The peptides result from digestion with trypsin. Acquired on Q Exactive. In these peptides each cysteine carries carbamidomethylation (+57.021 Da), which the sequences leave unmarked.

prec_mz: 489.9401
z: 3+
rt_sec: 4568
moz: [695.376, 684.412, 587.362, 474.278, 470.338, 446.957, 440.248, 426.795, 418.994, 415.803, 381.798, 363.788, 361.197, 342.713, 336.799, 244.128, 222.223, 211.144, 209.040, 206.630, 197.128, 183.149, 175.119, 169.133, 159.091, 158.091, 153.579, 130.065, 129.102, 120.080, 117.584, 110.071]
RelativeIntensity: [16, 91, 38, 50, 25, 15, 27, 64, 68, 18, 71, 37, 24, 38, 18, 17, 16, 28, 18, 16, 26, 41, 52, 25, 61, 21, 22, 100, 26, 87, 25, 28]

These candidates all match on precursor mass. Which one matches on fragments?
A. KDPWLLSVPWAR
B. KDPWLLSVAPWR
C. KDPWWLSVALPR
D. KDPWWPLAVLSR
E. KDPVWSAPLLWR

Option E: KDPVWSAPLLWR. The number of matched b and y ions is 2 for A, 3 for B, 2 for C, 2 for D and 8 for E.

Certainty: high
Assignments: 175.119: y1 | 361.197: y2 | 474.278: y3 | 587.362: y4 | 684.412: y5 | 342.713: y5^2+ | 244.128: b2 | 440.248: b4 | 158.091: y1-NH3 | 159.091: immonium W